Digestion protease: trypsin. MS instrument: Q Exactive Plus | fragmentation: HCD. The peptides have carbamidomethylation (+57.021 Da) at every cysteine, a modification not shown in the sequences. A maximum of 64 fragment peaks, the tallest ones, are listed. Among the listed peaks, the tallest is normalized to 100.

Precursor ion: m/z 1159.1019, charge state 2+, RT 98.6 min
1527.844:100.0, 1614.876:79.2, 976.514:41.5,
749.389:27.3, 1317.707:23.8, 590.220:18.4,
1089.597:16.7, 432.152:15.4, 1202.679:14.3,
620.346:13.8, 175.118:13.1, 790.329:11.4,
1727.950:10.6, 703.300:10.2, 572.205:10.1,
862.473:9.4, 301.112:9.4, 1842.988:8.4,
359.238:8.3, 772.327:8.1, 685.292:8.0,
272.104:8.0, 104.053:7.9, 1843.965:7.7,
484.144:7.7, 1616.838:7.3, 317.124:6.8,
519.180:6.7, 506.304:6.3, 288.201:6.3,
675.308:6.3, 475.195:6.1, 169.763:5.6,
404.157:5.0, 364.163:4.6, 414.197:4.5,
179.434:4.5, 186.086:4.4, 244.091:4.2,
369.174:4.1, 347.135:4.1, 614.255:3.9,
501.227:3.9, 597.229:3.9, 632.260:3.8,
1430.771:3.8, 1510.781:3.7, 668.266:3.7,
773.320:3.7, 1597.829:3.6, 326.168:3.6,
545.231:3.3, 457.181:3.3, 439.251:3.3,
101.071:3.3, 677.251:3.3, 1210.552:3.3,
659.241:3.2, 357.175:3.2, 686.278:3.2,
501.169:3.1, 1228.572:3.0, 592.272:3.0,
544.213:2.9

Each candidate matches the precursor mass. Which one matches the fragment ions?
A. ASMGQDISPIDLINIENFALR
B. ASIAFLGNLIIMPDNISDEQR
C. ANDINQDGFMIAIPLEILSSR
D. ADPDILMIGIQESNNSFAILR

A fits best.

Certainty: 99%
Matched peaks: 101.07 imm. Q, 104.05 imm. M, 175.12 y1, 186.09 int(GQ), 244.09 int(QD), 272.10 b3-H2O, 288.20 y2, 301.11 int(GQD), 317.12 int(MGQ), 326.17 int(PID), 347.14 b4, 357.18 int(QDI), 359.24 y3, 404.16 int(SMGQ), 414.20 int(GQDI), 432.15 int(MGQD), 439.25 int(PIDL), 457.18 b5-H2O, 475.20 b5, 506.30 y4, 572.21 b6-H2O, 590.22 b6, 620.35 y5, 675.31 a7, 685.29 b7-H2O, 686.28 b7-NH3, 703.30 b7, 749.39 y6, 772.33 b8-H2O, 790.33 b8, 862.47 y7, 976.51 y8, 1089.60 y9, 1202.68 y10, 1228.57 b12, 1317.71 y11, 1527.84 y13, 1614.88 y14, 1727.95 y15, 1842.99 y16